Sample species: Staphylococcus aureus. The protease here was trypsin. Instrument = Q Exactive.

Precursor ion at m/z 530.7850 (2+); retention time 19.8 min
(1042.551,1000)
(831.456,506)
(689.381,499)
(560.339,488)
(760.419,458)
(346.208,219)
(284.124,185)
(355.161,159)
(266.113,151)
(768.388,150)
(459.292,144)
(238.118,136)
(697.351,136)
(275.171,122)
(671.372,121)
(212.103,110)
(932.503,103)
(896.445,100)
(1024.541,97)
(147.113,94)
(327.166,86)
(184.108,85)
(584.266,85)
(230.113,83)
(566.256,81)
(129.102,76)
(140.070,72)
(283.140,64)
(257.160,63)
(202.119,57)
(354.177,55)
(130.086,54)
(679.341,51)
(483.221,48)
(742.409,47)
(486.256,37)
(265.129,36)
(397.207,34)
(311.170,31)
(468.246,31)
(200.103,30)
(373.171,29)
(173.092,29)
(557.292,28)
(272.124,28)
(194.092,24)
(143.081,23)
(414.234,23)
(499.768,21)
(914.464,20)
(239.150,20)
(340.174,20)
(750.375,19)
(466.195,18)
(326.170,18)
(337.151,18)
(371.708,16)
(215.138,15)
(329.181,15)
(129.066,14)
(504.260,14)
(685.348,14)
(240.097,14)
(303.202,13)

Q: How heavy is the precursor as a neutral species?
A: Evaluating 2 × (m/z − 1.00728) gives 1059.555 Da.

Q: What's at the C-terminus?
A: Lysine, symbol K.

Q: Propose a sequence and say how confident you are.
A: QTAAETLAQK 99%

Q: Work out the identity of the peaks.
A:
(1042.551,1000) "unassigned"
(831.456,506) "y8"
(689.381,499) "y6"
(560.339,488) "y5"
(760.419,458) "y7"
(346.208,219) "y3"
(284.124,185) "b3-NH3"
(355.161,159) "b4-NH3"
(266.113,151) "unassigned"
(768.388,150) "b8-H2O"
(459.292,144) "y4"
(238.118,136) "unassigned"
(697.351,136) "b7-H2O"
(275.171,122) "y2"
(671.372,121) "y6-H2O"
(212.103,110) "b2-H2O"
(932.503,103) "y9"
(896.445,100) "b9-H2O"
(1024.541,97) "unassigned"
(147.113,94) "y1"
(327.166,86) "unassigned"
(184.108,85) "unassigned"
(584.266,85) "b6-H2O"
(230.113,83) "b2"
(566.256,81) "unassigned"
(129.102,76) "y1-H2O"
(140.070,72) "unassigned"
(283.140,64) "b3-H2O"
(257.160,63) "y2-H2O"
(202.119,57) "a2"
(354.177,55) "b4-H2O"
(130.086,54) "y1-NH3"
(679.341,51) "unassigned"
(483.221,48) "b5-H2O"
(742.409,47) "y7-H2O"
(486.256,37) "unassigned"
(265.129,36) "unassigned"
(397.207,34) "unassigned"
(311.170,31) "unassigned"
(468.246,31) "unassigned"
(200.103,30) "internal AQ"
(373.171,29) "internal TAAE"
(173.092,29) "internal TA"
(557.292,28) "unassigned"
(272.124,28) "internal AAE"
(194.092,24) "unassigned"
(143.081,23) "internal AA"
(414.234,23) "internal TLAQ"
(499.768,21) "unassigned"
(914.464,20) "b9"
(239.150,20) "unassigned"
(340.174,20) "unassigned"
(750.375,19) "unassigned"
(466.195,18) "unassigned"
(326.170,18) "unassigned"
(337.151,18) "unassigned"
(371.708,16) "y7-H2O++"
(215.138,15) "internal TL"
(329.181,15) "y3-NH3"
(129.066,14) "unassigned"
(504.260,14) "unassigned"
(685.348,14) "unassigned"
(240.097,14) "unassigned"
(303.202,13) "unassigned"

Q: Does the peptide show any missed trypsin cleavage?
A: No missed cleavages.

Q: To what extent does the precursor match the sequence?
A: Expected m/z 530.7853; deviation -0.6 ppm.

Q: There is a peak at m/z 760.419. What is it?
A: Ion y7 is the peak at m/z 760.419: the last 7 residues (AETLAQK), charge 1+.

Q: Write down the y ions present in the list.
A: y1, y2, y3, y4, y5, y6, y7, y8 and y9.